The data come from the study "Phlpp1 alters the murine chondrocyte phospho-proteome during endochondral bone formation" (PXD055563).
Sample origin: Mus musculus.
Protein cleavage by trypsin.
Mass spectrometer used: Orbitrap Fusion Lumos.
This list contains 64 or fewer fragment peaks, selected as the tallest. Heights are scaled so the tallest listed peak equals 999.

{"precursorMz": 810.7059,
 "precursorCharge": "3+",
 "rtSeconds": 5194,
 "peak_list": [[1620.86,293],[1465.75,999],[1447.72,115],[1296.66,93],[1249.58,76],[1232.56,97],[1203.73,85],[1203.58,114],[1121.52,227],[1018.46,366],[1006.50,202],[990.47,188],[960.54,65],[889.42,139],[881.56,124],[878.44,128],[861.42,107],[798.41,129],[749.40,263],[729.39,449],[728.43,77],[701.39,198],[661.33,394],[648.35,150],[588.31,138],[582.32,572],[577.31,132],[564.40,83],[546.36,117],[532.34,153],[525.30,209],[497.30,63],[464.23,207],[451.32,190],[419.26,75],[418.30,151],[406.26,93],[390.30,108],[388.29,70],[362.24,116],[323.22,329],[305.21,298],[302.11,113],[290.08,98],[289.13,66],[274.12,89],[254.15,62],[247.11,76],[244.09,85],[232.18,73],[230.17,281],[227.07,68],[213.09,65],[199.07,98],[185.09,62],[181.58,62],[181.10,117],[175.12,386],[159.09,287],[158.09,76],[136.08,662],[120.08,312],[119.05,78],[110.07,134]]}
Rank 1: [TMTpro]-GYGFC[Carbamidomethyl]EYQDQETALSAMR
Probability correct: 99%
PTMs: a TMTpro tag on the N-terminus and carbamidomethylation on C5
Precursor mass error: +0.3 ppm
Backbone bonds with an ion: 15 of 17
Neutral mass: 2429.096 Da
Peak labels:
| m/z | ion |
|---|---|
| 136.08 | immonium Y |
| 582.32 | b3 |
| 729.39 | b4 |
| 175.12 | y1 |
| 1018.46 | b6 |
| 120.08 | immonium F |
| 305.21 | whole tag |
| 749.40 | y7 |
| 1121.52 | y10 |
| 525.30 | b2 |
| 464.23 | y4 |
| 1006.50 | y9 |
| 701.39 | a4 |
| 990.47 | a6 |
| 648.35 | y6 |
| 889.42 | b5 |
| 577.31 | y5 |
| 878.44 | y8 |
| 362.24 | b1 |
| 861.42 | a5 |
| 290.08 | int C[Carbamidomethyl]E |
| 1232.56 | y11-NH3 |
| 244.09 | int QD |
| 1249.58 | y11 |
| 158.09 | y1-NH3 |
| 289.13 | y2-NH3 |
| 497.30 | a2 |